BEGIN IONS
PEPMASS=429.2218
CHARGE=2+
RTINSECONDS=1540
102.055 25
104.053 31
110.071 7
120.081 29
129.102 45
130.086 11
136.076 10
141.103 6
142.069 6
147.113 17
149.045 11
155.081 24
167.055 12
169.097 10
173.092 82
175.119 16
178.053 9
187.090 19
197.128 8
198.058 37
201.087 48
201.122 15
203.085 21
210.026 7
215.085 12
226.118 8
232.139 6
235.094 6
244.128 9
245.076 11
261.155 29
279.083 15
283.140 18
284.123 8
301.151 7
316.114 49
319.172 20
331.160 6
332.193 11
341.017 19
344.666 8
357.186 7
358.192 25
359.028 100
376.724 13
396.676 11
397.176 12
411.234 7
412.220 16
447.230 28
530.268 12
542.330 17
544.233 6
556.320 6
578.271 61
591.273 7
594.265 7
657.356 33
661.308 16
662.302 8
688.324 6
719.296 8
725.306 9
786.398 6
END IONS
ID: AEDIPANK
Conf.: very high
Modifications: none
Elemental formula: C36H60N10O14
Precursor error: +0.0 ppm
Matched intensity: 36%
Order taken from the database: I4-P5
Identified fragments: 102.055 is imm(E), 129.102 is y1-H2O, 130.086 is y1-NH3, 147.113 is y1, 173.092 is a2, 201.087 is b2, 244.128 is y2-NH3, 261.155 is y2, 283.140 is int(PAN), 316.114 is b3, 332.193 is y3, 411.234 is y4-H2O, 412.220 is y4-NH3, 542.330 is y5, 657.356 is y6, 786.398 is y7

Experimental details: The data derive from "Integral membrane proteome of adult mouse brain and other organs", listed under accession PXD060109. The sample material stems from Mus musculus. The sample: genotype: wild type; material: kidney; extract: integral membrane fraction (carbonate-extracted); time: adult. Proteolysis was carried out with trypsin.